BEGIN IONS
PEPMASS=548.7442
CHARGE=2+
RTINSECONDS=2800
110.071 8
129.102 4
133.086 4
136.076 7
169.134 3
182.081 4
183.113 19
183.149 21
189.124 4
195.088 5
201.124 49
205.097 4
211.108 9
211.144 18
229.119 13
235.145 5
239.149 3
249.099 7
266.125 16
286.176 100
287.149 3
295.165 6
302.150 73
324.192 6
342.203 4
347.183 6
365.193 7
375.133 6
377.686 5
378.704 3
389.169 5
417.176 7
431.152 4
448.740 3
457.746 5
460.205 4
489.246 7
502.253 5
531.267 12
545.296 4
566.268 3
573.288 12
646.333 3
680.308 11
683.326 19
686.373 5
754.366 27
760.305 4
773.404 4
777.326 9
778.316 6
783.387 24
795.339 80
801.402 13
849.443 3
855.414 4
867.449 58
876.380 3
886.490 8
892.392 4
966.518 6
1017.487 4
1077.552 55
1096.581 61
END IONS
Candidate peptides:
  HQVGSGNDPW: 0.99
Modifications: none
Elemental formula: C47H65N15O16
Calculated monoisotopic mass: 1095.4734 Da
Explained intensity: 27%
Backbone bonds with an ion: 6 of 9
Source protein: Sorting nexin-9 (SNX9, Q9Y5X1)
Taxon: Homo sapiens
Order not fixed by the main ion series: H1-Q2, G4-G6
Assigned peaks:
205.097 → y1+
302.150 → y2+
417.176 → y3+
266.125 → b2+
365.193 → b3+
566.268 → b6+
680.308 → b7+
795.339 → b8+
892.392 → b9+
249.099 → b2-NH3+
347.183 → b3-H2O+
777.326 → b8-H2O+
778.316 → b8-NH3+
389.169 → b8-H2O++
110.071 → immonium H
Probable second peptide in the scan: EVLAGHGHLY, charge 2, m/z 548.28; its peaks: y1+ 182.081, b2+ 229.119, y2+ 295.165, b3+ 342.203, y4+ 489.246, y6+ 683.326, y7+ 754.366, b8+ 801.402, y8+ 867.449, y9+ 966.518

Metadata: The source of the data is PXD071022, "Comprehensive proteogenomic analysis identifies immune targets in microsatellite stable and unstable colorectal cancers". In terms of species, the sample is from Homo sapiens. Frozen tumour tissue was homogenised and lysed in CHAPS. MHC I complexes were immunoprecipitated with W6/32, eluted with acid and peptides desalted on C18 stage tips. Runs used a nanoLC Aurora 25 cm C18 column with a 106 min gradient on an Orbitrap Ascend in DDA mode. Experimental condition: material: primary tumor tissue (colon); clinical group: colorectal adenocarcinoma; extract: HLA class I peptides (W6/32 immunoprecipitation). No protease step here; the peptides were measured undigested. Source instrument: Orbitrap Ascend.